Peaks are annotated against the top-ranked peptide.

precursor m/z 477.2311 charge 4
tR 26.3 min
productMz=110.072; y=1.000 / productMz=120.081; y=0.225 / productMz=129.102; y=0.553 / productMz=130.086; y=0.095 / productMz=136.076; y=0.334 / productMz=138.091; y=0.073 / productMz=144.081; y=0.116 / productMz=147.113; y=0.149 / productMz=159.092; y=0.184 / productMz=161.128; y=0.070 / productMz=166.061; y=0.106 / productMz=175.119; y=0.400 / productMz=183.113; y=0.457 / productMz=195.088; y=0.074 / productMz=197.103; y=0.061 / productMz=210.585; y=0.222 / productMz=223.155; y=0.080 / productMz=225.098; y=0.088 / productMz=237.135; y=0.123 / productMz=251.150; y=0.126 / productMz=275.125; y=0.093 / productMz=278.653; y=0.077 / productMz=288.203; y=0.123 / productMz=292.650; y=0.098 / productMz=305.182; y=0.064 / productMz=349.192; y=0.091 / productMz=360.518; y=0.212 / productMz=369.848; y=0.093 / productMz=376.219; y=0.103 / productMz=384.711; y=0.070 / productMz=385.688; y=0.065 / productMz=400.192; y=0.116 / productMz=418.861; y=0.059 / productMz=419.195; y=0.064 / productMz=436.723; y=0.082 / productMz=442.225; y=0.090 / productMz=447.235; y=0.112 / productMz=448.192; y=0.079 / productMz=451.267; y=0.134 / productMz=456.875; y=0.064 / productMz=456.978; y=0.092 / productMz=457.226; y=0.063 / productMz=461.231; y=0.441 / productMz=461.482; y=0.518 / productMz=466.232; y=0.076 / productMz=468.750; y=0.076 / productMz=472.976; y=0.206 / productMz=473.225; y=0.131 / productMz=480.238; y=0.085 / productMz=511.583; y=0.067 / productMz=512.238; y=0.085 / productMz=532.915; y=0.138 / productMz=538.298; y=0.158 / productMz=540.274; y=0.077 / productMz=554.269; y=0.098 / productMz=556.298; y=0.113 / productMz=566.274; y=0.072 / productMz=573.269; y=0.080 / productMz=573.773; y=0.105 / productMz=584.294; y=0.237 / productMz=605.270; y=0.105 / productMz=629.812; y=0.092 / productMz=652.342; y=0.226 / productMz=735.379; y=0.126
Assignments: 175.119 [y1 +R], 288.203 [y2 +I], 451.267 [y3 +Y], 538.298 [y4 +S], 652.342 [y5 +N], 400.192 [y6++ +M[Oxidation]], 512.238 [y8++ +SH], 605.270 [y10++ +AD], 532.915 [y13+++ +HHL], 447.235 [b4], 584.294 [b5 +H], 292.650 [b5++], 349.192 [b6++ +L], 384.711 [b7++ +A], 442.225 [b8++ +D], 554.269 [b10++ +SH], 369.848 [b10+++], 418.861 [b11+++ +M[Oxidation]], 456.875 [b12+++ +N], 735.379 [y6-CH4SO], 480.238 [y8-CH4SO++], 573.269 [y10-CH4SO++], 183.113 [a2], 556.298 [a5], 461.231 [prec-CH4SO++++], 472.976 [prec-NH3++++], 197.103 [internal SH-CO], 223.155 [internal HL-CO], 225.098 [internal SH], 237.135 [internal VH], 251.150 [internal HL], 275.125 [internal HH], 110.072 [immonium H], 136.076 [immonium Y], 419.195 [b11+++ M+1], 461.482 [prec-CH4SO++++ M+1], 473.225 [prec-NH3++++ M+1], 573.773 [y10-CH4SO++ M+1]
Peptide candidates:
- [Gln->pyro-Glu]-QVVHHLADSHM[Oxidation]NSYIR (prob. 99%)
Calculated mass: 1904.8952 Da; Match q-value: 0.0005; Observed mass: 1904.895 Da; Residues the ladder does not order: Q1-V3, S9-H10

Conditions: organism=Bacillus subtilis subsp. subtilis str. 168. Whole-cell crosslinking mass spectrometry maps protein-protein interactions in Bacillus subtilis. Cells were crosslinked in suspension with the cleavable crosslinker DSSO, lysed, and this dataset covers the cell debris (insoluble) proteome, digested, enriched and fractionated by strong cation exchange and peptide size exclusion chromatography. Interactions were used to validate AlphaFold-Multimer structural models. Conditions of this sample: strain: 168; material: cell debris (insoluble fraction); treatment: in-cell crosslinking with DSSO; fraction: SCX 14. Digest: trypsin. Spectrometer: Q Exactive HF.